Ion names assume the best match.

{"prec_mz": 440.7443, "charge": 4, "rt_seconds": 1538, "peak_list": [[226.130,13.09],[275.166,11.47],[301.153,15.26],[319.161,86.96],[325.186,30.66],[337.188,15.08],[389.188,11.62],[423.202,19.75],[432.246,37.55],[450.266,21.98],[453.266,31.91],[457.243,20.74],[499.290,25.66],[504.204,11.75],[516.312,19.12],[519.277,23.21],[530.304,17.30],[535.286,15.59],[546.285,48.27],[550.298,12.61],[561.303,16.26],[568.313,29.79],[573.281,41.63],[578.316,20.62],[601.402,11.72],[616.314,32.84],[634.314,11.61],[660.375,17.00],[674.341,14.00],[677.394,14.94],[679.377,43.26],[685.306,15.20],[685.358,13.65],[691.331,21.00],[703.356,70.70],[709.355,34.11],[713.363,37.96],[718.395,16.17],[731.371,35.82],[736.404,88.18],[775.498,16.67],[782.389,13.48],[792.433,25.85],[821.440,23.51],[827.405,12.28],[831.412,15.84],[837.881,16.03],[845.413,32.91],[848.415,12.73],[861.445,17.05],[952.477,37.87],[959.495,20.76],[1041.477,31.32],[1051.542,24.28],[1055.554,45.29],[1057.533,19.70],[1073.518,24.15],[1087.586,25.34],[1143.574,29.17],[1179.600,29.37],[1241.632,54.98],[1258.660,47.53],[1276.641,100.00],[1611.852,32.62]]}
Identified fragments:
y(11): 1276.64
y(3): 319.16
y(5): 546.29
y(11)-H2O: 1258.66
y(8): 952.48
y(4): 432.25
int(PQVDKY): 731.37
y(6): 709.36
b(8)-H2O++: 453.27
int(PQV): 325.19
int(PQVDK): 568.31
y(10): 1179.60
y(9): 1051.54
y(3)-H2O: 301.15
What it could be:
1) IEIKPQVDKYNIN[Deamidated]GK (very likely)
Calculated monoisotopic mass: 1758.9516 Da | Precursor error: -2.0 ppm | Matched intensity: 33% | Backbone bonds with an ion: 8 of 14 | Precursor neutral mass: 1758.948 Da | Residues whose order the peaks leave open: I1-K4, D8-K9, N13-K15

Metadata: Taxonomy: Flavobacterium johnsoniae. The digestion used trypsin. Run on timsTOF Pro.